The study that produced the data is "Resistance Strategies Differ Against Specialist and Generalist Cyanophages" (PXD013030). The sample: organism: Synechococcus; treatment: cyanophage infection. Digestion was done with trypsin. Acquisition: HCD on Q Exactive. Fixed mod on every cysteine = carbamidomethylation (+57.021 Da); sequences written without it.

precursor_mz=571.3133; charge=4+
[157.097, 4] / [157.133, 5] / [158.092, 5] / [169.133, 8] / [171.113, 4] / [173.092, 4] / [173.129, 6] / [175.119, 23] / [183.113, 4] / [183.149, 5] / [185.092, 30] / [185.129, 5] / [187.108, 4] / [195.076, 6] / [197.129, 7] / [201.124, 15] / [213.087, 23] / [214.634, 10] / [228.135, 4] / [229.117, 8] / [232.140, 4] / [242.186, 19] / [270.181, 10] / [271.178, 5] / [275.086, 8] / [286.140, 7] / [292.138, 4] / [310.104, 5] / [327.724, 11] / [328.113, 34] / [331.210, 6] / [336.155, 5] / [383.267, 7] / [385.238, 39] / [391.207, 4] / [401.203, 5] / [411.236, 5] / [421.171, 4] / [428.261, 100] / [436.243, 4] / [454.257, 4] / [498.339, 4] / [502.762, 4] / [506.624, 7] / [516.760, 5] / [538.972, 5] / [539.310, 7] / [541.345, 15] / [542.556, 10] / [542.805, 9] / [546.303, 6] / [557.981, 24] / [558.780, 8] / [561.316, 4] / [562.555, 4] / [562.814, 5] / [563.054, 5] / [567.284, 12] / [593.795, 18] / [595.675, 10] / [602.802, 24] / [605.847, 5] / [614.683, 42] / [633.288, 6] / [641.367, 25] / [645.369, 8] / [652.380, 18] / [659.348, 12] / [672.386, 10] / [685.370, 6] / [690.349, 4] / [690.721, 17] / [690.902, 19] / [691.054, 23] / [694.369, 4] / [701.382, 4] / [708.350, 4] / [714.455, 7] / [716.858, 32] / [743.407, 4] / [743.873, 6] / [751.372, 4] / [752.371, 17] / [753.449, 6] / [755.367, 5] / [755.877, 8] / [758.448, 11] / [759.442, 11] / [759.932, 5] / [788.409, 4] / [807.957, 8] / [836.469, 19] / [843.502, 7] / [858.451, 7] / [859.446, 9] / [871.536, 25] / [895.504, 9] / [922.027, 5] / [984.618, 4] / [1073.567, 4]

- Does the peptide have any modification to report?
  No modification to report.

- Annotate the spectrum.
  175.119 (y1) | 498.339 (y4) | 327.724 (y5++) | 385.238 (y6++) | 605.847 (y10++) | 641.367 (y11++) | 690.902 (y12++) | 506.624 (y13+++) | 807.957 (y14++) | 538.972 (y14+++) | 836.469 (y15++) | 557.981 (y15+++) | 595.675 (y16+++) | 614.683 (y17+++) | 652.380 (y18+++) | 690.721 (y19+++) | 542.556 (y20++++) | 213.087 (b2) | 328.113 (b3) | 158.092 (y1-NH3) | 271.178 (y2-NH3) | 195.076 (b2-H2O) | 310.104 (b3-H2O) | 185.092 (a2) | 228.135 (int. GIG) | 270.181 (int. VAV) | 286.140 (int. DLG) | 292.138 (int. GPH) | 391.207 (int. GPHV) | 539.310 (y14+++ M+1) | 542.805 (y20++++ M+1) | 691.054 (y19+++ M+1)

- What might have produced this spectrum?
  DPDLGIGPHVAVQVDDRPLIR
ID confidence: 0.99